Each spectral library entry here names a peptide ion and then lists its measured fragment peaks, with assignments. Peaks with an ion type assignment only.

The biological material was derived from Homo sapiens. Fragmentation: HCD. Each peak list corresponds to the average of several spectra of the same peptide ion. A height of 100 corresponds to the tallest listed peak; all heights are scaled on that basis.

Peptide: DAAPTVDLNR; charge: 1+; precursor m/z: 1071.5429
<pre>
[175.12, 18] [y1]
[258.11, 2] [b3]
[289.16, 3] [y2]
[402.25, 63] [y3]
[413.20, 9] [int PTVD]
[517.27, 6] [y4]
[526.29, 2] [int PTVDL]
[537.27, 5] [b6-H2O]
[555.28, 3] [b6]
[616.34, 1] [y5]
[640.33, 2] [int PTVDLN]
[670.31, 2] [b7]
[765.38, 2] [b8-H2O]
[783.39, 2] [b8]
[797.42, 9] [y7-NH3]
[814.44, 9] [y7]
[868.45, 3] [y8-NH3]
[885.48, 4] [y8]
[956.52, 100] [y9]
[1053.53, 13] [parent-H2O]
[1054.52, 33] [parent-NH3]
</pre>
Confidence in the match: firm